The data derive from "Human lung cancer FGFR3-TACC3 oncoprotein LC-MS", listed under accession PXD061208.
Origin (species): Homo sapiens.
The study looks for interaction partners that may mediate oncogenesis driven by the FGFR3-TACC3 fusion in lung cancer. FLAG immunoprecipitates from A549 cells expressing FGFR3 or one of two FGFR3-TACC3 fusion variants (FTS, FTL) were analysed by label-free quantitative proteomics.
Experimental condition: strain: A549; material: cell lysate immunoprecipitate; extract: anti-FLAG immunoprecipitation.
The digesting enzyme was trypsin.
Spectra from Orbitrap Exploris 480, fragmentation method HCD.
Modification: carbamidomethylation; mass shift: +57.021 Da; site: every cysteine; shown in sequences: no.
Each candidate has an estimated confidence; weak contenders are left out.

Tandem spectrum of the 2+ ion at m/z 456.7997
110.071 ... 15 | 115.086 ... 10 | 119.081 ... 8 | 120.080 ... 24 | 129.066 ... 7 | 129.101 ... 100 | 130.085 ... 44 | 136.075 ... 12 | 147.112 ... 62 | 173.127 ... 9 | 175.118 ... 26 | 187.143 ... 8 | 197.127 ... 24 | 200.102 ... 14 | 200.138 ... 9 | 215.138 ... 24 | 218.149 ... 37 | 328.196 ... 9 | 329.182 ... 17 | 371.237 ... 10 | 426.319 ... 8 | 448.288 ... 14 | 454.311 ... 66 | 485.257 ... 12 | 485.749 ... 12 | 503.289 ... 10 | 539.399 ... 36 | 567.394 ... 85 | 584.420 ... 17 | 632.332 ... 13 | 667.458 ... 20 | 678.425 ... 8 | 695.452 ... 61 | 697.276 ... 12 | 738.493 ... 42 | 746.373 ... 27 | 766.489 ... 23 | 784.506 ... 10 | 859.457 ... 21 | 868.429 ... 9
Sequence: RLLAIQAK (near certain)
Elemental formula: C41H77N13O10 | Monoisotopic mass: 911.5916 Da | Cleavages seen: 4 of 7 | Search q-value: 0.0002 | Taxon: Homo sapiens | Neutral mass: 911.585 Da | Residues whose order the peaks leave open: R1-A4
Interpreted peaks: y1 at 147.112, y2 at 218.149, b4 at 454.311, b5 at 567.394, b6 at 695.452, b7 at 766.489, y1-18 at 129.101, y1-17 at 130.085, y2-18 at 200.138, y3-18 at 328.196, y3-17 at 329.182, b6-17 at 678.425, a4 at 426.319, a5 at 539.399, a6 at 667.458, a7 at 738.493, precursor-17^2 at 448.288, internal QA at 200.102